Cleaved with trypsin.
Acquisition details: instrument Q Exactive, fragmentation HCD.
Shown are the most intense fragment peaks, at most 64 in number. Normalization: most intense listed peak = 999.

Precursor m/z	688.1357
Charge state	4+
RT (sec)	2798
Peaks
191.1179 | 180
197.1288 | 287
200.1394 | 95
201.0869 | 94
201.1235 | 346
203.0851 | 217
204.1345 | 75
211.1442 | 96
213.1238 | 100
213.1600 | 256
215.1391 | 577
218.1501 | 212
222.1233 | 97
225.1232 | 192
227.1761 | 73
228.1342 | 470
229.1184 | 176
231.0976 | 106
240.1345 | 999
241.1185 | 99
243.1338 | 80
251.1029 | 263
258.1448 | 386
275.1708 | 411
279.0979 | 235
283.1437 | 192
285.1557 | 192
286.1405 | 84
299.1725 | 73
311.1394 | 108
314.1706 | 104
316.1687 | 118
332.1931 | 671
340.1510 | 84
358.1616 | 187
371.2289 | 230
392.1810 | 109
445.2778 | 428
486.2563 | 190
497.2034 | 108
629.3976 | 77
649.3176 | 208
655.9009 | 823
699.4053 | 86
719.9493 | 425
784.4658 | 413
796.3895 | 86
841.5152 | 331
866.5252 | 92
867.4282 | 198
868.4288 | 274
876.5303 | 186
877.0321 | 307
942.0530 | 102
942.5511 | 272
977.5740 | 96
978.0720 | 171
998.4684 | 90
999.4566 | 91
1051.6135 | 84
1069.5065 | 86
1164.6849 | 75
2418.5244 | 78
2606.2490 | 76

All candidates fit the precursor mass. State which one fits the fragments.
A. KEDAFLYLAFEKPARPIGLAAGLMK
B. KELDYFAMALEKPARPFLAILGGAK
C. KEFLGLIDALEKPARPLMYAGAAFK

Option B. Matching b and y ions: 3 for A, 19 for B and 2 for C.

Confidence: 99%
Assigned peaks:
200.14 y_2-H2O
201.12 y_2-NH3
203.09 AM internal
215.14 EL-CO internal
218.15 y_2
225.12 EL-H2O internal
227.18 IL internal
228.13 LGG internal
229.12 LD internal
240.13 b_2-H2O
241.12 b_2-NH3
243.13 EL internal
251.10 DY-CO internal
258.14 b_2
275.17 y_3
279.10 DY internal
283.14 YF-CO internal
299.17 LGGA internal
311.14 YF internal
314.17 ALE internal
316.17 MAL internal
332.19 y_4
340.15 ELD-H2O internal
358.16 ELD internal
371.23 b_3
392.18 LDY internal
445.28 y_5
486.26 b_4
497.20 DYFA internal
629.40 y_7
649.32 b_5
655.90 y_13(2+)
719.95 y_14(2+)
784.47 y_15(2+)
796.39 b_6
867.43 b_7
876.53 y_17(2+)
877.03 y_17(2+)+i
942.05 y_18(2+)
977.57 y_19(2+)
978.07 y_19(2+)+i
998.47 b_8
1069.51 b_9